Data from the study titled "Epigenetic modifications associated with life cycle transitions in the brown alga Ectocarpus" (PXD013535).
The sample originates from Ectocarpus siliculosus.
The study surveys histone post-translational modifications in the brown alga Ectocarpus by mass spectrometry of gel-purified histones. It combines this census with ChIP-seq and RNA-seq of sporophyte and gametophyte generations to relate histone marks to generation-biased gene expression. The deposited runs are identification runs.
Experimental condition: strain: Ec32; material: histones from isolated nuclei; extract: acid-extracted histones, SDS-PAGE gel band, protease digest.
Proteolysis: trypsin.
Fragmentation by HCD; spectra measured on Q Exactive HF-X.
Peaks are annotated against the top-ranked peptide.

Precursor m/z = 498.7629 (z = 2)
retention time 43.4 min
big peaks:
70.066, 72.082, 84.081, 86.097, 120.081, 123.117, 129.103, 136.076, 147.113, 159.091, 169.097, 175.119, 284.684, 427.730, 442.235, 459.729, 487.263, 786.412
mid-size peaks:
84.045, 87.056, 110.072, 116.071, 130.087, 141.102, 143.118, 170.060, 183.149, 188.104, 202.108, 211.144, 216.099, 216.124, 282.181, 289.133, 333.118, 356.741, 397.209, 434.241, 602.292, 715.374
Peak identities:
  147.113 y1 +K
  216.099 b2 +NT
  129.103 y1-H2O
  130.087 y1-NH3
  87.056 a1
  188.104 a2
  72.082 immonium V
  84.081 immonium K-NH3
  86.097 immonium L/I
  136.076 immonium Y
Match: NTGVLYAMK (prob. 90%)
PTMs: none
Elemental formula: C44H73N11O13S
Error: +0.2 ppm
Backbone bonds with an ion: 2 of 8
Protein: Uncharacterized protein (Esi_0619_0005, D7G543)
Neutral mass: 995.511 Da
Order taken from the database: N1-T2, G3-M8